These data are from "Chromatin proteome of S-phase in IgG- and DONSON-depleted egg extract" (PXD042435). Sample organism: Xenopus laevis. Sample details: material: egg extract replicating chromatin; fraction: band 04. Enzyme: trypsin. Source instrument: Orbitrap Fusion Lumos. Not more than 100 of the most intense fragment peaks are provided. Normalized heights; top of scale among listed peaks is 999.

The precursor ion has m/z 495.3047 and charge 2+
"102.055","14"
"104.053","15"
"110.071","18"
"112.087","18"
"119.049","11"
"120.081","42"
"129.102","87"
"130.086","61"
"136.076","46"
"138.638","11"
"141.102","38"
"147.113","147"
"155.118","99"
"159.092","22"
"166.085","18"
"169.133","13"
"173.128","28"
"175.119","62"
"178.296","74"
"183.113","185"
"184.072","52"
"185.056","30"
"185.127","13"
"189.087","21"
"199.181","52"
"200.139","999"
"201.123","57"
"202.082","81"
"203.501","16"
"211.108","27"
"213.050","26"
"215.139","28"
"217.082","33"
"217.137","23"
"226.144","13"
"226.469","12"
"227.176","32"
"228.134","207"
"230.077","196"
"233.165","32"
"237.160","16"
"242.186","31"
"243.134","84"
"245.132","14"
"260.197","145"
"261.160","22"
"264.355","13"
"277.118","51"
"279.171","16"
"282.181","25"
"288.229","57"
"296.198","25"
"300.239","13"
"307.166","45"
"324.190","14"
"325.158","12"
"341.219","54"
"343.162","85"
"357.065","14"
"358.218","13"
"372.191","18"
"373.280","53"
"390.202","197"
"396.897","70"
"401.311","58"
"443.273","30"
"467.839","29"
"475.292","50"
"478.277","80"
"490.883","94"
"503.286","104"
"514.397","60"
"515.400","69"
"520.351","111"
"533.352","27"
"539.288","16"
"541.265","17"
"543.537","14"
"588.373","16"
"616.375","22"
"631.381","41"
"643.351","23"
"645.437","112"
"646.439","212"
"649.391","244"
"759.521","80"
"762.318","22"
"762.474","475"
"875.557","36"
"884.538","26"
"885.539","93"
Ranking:
* NLLEFILK [99%]
Mods: none | Elemental formula: C48H80N10O12 | Error: -0.9 ppm | Matched intensity: 55% | Bonds covered: 7 of 7 | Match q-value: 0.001 | Observed mass: 988.595 Da | Residues whose order the peaks leave open: none
Matched peaks: {"102.055": "imm(E)", "120.081": "imm(F)", "129.102": "y1-H2O", "130.086": "y1-NH3", "147.113": "y1", "199.181": "LL-CO internal", "200.139": "a2", "211.108": "b2-NH3", "215.139": "LE-CO internal", "227.176": "LL internal", "228.134": "b2", "233.165": "FI-CO internal", "242.186": "y2-H2O", "243.134": "LE internal", "260.197": "y2", "261.160": "FI internal", "277.118": "EF internal", "324.190": "b3-NH3", "341.219": "b3", "372.191": "LEF-H2O internal", "373.280": "y3", "390.202": "LEF internal", "503.286": "LLEF internal", "520.351": "y4", "631.381": "y5-H2O", "649.391": "y5", "762.474": "y6", "875.557": "y7"}